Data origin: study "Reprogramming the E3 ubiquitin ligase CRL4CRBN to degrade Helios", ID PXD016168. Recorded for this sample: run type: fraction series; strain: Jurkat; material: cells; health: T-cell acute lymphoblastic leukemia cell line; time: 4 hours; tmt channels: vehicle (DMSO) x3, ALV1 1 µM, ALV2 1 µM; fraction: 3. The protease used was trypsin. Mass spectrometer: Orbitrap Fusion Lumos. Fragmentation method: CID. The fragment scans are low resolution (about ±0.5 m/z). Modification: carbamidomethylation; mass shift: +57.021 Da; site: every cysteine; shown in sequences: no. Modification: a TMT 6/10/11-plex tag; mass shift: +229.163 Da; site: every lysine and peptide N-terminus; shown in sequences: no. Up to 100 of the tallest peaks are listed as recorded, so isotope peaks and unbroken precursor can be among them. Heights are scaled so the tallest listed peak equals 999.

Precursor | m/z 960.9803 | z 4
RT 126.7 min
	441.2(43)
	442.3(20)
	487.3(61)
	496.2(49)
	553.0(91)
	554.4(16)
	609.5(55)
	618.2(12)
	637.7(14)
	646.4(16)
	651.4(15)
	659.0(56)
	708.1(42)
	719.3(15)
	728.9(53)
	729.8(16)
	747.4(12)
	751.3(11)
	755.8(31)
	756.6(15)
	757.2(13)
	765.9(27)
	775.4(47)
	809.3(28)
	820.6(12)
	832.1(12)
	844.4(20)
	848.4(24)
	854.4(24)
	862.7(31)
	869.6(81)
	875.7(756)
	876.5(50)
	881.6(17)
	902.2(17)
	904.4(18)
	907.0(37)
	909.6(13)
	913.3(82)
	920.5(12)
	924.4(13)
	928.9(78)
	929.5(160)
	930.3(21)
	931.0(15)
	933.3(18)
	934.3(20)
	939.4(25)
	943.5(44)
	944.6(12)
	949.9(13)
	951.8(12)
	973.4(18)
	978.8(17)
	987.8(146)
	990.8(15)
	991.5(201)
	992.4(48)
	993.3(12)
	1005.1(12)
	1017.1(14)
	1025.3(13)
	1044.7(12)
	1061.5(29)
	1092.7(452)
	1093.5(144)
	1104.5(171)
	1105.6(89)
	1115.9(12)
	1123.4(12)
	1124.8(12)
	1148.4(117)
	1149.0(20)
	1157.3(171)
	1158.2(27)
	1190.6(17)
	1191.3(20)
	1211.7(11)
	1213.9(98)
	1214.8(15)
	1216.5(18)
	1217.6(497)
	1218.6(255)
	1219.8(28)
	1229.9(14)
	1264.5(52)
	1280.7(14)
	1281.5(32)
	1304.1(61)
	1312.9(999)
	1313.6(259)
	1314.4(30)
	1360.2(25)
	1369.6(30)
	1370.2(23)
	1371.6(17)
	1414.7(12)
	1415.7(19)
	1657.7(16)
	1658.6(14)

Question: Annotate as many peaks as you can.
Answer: 809.3 (y6), 987.8 (y17 2+), 1092.7 (y19 2+), 728.9 (y19 3+), 1157.3 (y20 2+), 1264.5 (y22 2+), 1312.9 (y23 2+), 875.7 (y23 3+), 913.3 (y24 3+), 775.4 (b5), 991.5 (b7), 1104.5 (b8), 553.0 (b8 2+), 1217.6 (b9), 1148.4 (y20-H2O 2+ or y20-NH3 2+), 1213.9 (y21 2+ or b20 2+), 992.4 (b7 13C), 1218.6 (b9 13C)

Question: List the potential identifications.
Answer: ETGEESEIIPTLEPLPPHEVPGHQSVFM[Oxidation]NEPR - 0.99

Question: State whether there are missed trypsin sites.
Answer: No.

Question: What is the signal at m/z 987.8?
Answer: What appears at m/z 987.8 is y17 2+, namely the last 17 residues (PPHEVPGHQSVFMNEPR), charge 2+.

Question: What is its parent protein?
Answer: Cleavage and polyadenylation specificity factor subunit 2 (CPSF2, Q9P2I0), residues 689 to 720.

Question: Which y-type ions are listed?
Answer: y6, y17, y19, y20, y22, y23 and y24.